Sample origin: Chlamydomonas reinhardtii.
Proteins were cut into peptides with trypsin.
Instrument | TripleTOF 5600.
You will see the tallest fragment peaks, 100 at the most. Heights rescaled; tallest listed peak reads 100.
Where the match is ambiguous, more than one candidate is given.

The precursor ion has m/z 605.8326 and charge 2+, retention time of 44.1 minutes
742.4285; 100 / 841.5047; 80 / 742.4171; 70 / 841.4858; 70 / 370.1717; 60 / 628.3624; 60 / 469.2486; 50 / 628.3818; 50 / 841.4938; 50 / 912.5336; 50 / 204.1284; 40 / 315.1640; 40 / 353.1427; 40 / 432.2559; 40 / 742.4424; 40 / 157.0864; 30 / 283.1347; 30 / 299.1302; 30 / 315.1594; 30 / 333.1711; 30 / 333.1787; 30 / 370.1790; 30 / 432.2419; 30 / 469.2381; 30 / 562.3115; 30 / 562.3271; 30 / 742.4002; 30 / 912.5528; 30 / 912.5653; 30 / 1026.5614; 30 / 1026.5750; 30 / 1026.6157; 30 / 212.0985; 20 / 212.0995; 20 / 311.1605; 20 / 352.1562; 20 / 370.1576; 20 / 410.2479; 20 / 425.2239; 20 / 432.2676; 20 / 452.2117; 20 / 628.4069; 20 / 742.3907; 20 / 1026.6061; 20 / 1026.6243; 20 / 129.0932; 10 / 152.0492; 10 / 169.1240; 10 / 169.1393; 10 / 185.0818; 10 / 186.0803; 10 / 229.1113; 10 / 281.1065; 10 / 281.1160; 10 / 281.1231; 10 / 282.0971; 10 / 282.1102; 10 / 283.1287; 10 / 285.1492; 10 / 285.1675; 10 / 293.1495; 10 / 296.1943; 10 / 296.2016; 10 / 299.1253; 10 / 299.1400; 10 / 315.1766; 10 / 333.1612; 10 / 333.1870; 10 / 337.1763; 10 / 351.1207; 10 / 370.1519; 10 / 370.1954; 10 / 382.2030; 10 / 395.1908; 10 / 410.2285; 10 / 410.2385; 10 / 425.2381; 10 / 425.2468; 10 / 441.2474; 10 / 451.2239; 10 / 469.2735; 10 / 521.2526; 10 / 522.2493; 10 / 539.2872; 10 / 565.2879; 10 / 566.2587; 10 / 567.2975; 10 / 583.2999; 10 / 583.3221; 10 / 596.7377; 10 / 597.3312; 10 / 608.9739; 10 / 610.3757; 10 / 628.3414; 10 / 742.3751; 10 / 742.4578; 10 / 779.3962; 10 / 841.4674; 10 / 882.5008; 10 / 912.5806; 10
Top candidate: SPNAVNPVVEGK
Match confidence: almost certain, 99%
Other possibilities: none found
PTMs: none; Elemental formula: C52H87N15O18; Monoisotopic mass: 1209.6354 Da; Mass error: +12.6 ppm; Share of listed intensity explained: 30%; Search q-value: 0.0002; Precursor neutral mass: 1209.651 Da
Peaks accounted for: y3 = 333.1787; y4 = 432.2419; y6 = 628.3624; y7 = 742.4171; y8 = 841.4858; y10 = 1026.5614; y11++ = 562.3115; b3 = 299.1302; b4 = 370.1717; b5 = 469.2381; b8 = 779.3962; y3-H2O = 315.1640; b3-H2O = 281.1231; b3-NH3 = 282.1102; b4-H2O = 352.1562; b4-NH3 = 353.1427; b5-H2O = 451.2239; b5-NH3 = 452.2117; b6-NH3 = 566.2587; a5 = 441.2474; int PVV = 296.1943; int VNPV = 410.2385; int PVVE = 425.2381